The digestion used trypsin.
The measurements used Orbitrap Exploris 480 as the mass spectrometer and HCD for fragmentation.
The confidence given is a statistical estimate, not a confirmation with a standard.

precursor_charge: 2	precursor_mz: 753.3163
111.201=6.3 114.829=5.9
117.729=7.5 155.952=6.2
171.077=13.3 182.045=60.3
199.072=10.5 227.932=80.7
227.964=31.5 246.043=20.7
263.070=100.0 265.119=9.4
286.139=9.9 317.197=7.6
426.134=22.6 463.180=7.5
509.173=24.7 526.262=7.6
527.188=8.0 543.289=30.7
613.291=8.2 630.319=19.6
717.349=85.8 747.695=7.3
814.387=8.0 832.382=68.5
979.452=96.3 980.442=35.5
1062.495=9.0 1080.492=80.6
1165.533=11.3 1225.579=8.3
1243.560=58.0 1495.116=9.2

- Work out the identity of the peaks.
  317.20: y3, 543.29: y5, 630.32: y6, 717.35: y7, 832.38: y8, 979.45: y9, 1080.49: y10, 1243.56: y11, 263.07: b2, 426.13: b3, 527.19: b4, 526.26: y5-NH3, 613.29: y6-NH3, 1062.50: y10-H2O, 199.07: b2-CH4SO, 463.18: b4-CH4SO, 509.17: b4-H2O, 265.12: YT internal

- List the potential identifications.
  DM[+15.9949]YTFDSSPEAAR, very high

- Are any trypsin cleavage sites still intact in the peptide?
  There are none.

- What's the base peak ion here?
  Assignment for m/z 263.070: b2, i.e. the first 2 residues (DM), charge 1+.